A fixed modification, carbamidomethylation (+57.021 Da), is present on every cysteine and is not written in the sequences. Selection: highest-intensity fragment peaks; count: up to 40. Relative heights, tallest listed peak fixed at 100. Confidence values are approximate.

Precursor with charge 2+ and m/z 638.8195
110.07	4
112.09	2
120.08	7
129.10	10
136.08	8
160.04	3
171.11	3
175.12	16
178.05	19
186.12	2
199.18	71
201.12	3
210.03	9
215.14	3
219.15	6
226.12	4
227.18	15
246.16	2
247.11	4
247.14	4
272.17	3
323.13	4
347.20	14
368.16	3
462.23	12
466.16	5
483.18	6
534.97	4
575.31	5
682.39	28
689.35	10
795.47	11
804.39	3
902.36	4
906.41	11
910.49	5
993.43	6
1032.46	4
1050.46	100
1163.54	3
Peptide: IIGSGCNLDTAR (confident)
Mods: only the fixed ones | Elemental formula: C51H89N17O19S | Monoisotopic mass: 1275.6241 Da | Precursor error: +0.2 ppm | Share of listed intensity explained: 63% | Bond coverage: 10 of 11 | From protein: L-lactate dehydrogenase A-like 6B (LDHAL6B, Q9BYZ2) | Position in protein: 207-218 | Organism: Homo sapiens | Precursor neutral mass: 1275.624 Da | Stretches of unproven order: G5-C6
Identified fragments: [(1050.46, "y10+"), (199.18, "a2+"), (175.12, "y1+"), (227.18, "b2+"), (347.20, "y3+"), (462.23, "y4+"), (906.41, "y8+"), (689.35, "y6+"), (993.43, "y9+"), (575.31, "y5+"), (1032.46, "y10-H2O+"), (1163.54, "y11+"), (171.11, "int(IG)"), (246.16, "y2+"), (112.09, "R-NH3 immonium")]

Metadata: Peptides were generated by digestion with trypsin. The data come from Orbitrap Fusion. These are deconvoluted peaks, so an ion of higher charge, the precursor included, can appear at its 1+ m/z.